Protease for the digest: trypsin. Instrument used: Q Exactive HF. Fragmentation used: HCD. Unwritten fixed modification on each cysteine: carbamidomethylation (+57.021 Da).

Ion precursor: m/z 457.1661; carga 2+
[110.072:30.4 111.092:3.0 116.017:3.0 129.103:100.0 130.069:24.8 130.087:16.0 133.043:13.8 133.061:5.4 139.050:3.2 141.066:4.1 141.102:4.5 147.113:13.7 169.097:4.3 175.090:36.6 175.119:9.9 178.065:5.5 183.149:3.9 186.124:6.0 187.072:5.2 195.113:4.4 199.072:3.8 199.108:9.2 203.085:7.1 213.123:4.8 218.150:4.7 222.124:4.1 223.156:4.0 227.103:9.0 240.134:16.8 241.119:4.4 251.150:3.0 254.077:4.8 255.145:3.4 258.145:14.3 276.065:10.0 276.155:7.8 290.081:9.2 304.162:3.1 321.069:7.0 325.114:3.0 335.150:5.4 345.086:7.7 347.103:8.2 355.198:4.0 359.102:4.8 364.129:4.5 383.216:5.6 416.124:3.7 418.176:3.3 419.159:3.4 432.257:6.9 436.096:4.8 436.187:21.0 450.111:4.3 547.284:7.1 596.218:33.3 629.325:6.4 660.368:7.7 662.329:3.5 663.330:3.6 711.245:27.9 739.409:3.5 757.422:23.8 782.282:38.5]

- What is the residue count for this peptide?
  The peptide is 7 residues long.

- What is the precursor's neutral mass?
  912.318 Da [(m/z − 1.00728) × 2].

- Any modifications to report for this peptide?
  Modifications to report: none.

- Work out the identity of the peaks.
  m/z 129.103: y1-H2O
m/z 130.087: y1-NH3
m/z 133.043: immonium C(cam)
m/z 147.113: y1
m/z 175.090: a2
m/z 203.085: b2
m/z 258.145: y2-H2O
m/z 276.155: y2
m/z 347.103: internal ADC
m/z 418.176: y3-H2O
m/z 419.159: y3-NH3
m/z 436.096: internal DCC
m/z 436.187: y3
m/z 450.111: internal CCE
m/z 596.218: y4
m/z 711.245: y5
m/z 782.282: y6

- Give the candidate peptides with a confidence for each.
  MADCCEK - very high, 99%

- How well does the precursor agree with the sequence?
  Using the theoretical m/z of 457.1643, one obtains an error of +4.0 ppm.

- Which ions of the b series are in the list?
  b2.